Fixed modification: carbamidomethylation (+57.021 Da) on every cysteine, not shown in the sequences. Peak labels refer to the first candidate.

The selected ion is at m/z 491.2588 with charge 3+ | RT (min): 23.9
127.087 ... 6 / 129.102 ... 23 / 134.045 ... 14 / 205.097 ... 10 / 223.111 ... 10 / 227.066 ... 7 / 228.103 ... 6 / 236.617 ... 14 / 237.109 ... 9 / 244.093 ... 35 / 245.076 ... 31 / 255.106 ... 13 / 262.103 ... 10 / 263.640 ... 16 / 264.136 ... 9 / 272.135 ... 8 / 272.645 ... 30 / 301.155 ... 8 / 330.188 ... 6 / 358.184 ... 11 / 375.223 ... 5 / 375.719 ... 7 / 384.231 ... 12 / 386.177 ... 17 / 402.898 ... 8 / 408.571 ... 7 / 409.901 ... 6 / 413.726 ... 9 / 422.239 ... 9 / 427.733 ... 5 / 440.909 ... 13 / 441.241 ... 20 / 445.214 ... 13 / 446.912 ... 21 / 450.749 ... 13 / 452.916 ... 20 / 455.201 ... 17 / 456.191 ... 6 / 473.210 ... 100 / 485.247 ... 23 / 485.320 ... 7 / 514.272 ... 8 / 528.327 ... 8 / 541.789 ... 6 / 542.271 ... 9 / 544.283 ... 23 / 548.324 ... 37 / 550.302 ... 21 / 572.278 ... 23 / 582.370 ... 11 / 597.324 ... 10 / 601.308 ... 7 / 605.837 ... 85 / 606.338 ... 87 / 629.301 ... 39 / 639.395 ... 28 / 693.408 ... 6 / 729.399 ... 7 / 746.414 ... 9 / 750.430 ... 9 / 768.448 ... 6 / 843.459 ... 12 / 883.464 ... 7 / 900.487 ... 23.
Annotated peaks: {"y1 +D": 134.045, "y2 +Q": 262.103, "y6": 746.414, "y7 +P": 843.459, "y7^2": 422.239, "y8 +G": 900.487, "y8^2": 450.749, "y12^3": 452.916, "b2 +DR": 272.135, "b3 +N": 386.177, "b4 +S": 473.210, "b4^2": 237.109, "b5 +V": 572.278, "b6 +G": 629.301, "b9^2 +PSR": 485.247, "b10^2 +L": 541.789, "b11^2 +K": 605.837, "y2-18": 244.093, "y2-17": 245.076, "y7-17^2": 413.726, "y8-17": 883.464, "b2-17": 255.106, "b4-18": 455.201, "b4-18^2": 228.103, "b11-17^2": 597.324, "a3": 358.184, "a4": 445.214, "a5": 544.283, "a6": 601.308, "int. SRLK": 485.320, "int. PSRLK": 582.370, "b11^2 M+1": 606.338}
What it could be:
1) DRNSVGPSRLKQD (very strong)
Matched intensity: 65% | Backbone bonds with an ion: 11 of 12 | Protein: DnaJ homolog subfamily B member 4 (DNAJB4, Q9UDY4) | Protein's organism: Homo sapiens

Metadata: Sampled organism(s): Homo sapiens. Fragmentation was carried out by HCD.